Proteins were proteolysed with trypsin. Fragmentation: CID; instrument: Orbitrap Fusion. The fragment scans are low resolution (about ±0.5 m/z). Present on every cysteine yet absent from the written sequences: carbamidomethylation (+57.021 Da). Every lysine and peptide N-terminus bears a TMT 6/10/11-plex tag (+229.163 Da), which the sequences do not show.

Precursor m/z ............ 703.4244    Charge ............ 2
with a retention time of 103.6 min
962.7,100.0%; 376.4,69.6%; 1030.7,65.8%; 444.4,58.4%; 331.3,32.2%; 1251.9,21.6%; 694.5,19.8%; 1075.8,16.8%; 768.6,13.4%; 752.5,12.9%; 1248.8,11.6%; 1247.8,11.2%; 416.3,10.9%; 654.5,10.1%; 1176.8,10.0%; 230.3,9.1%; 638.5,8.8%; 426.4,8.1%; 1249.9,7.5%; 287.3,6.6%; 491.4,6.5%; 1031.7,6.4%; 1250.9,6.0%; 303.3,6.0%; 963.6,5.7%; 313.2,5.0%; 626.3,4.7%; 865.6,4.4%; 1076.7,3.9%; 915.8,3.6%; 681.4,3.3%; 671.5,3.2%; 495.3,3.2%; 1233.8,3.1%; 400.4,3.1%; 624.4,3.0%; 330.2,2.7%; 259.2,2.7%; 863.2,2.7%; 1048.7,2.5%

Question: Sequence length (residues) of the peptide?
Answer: Residue count: 8.

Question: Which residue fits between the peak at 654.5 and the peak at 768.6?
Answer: Observed difference: 114.1. Matching residue: asparagine (N). Residue mass: 114.0.

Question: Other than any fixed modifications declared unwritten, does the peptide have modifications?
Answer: Nope.

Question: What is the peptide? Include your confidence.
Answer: TLPLNFDK
Posterior probability: 0.99

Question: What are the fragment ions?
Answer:
y1: 376.4
y2: 491.4
y3: 638.5
y4: 752.5
y5: 865.6
y6: 962.7
y7: 1075.8
b1: 331.3
b2: 444.4
b4: 654.5
b5: 768.6
b6: 915.8
b7: 1030.7
b2-H2O: 426.4
a1: 303.3
a2: 416.3
parent-H2O^2+: 694.5
y6 iso1: 963.6
b7 iso1: 1031.7
y7 iso1: 1076.7

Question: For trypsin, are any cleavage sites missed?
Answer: No missed cleavages.